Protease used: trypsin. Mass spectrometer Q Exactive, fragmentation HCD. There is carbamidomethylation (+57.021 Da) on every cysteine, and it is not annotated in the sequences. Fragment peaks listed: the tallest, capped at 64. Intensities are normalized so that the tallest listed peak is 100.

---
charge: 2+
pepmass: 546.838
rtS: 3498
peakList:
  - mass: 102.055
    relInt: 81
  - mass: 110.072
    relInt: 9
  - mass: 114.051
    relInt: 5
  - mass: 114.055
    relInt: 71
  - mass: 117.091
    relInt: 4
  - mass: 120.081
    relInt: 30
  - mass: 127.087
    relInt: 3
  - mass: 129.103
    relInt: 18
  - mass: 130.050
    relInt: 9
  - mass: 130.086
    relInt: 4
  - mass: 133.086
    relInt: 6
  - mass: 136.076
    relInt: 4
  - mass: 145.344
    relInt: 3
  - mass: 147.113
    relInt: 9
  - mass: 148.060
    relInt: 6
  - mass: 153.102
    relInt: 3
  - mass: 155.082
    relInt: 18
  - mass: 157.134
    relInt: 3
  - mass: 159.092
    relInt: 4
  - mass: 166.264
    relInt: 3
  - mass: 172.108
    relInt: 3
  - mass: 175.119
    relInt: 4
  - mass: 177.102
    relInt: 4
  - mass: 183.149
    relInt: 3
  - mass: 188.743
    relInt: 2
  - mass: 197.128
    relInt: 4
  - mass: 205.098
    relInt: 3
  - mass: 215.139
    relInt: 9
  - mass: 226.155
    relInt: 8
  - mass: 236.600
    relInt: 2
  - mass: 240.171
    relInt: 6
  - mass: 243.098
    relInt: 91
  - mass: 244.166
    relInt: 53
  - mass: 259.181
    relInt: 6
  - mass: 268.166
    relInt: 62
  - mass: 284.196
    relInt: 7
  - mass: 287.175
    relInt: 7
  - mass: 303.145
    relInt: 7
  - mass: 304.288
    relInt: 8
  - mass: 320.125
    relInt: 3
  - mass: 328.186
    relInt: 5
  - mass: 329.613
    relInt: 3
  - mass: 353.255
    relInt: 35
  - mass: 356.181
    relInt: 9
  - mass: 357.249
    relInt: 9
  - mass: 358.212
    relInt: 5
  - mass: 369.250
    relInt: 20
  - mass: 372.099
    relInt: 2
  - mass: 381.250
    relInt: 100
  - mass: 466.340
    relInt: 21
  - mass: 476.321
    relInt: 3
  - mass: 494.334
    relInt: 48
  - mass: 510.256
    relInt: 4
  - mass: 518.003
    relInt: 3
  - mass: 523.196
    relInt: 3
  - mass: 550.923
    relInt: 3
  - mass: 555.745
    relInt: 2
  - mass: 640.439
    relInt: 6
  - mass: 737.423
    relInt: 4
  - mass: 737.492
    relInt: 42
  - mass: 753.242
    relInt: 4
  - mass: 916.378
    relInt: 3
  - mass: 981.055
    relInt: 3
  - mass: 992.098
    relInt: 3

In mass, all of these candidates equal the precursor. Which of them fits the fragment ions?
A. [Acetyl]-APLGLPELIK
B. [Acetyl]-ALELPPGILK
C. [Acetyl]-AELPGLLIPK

The answer is [Acetyl]-AELPGLLIPK, option C. How many b and y ions match? 2 for A, 5 for B and 10 for C.

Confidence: 0.99
Peak identities: 147.113 is y1, 244.166 is y2, 357.249 is y3, 640.439 is y6, 737.492 is y7, 369.250 is y7²⁺, 114.055 is b1, 243.098 is b2, 356.181 is b3, 510.256 is b5, 129.103 is y1-H2O, 130.086 is y1-NH3, 226.155 is y2-H2O, 328.186 is a3, 268.166 is int. LPG, 284.196 is int. GLL, 381.250 is int. LPGL, 494.334 is int. PGLLI, 102.055 is imm(E)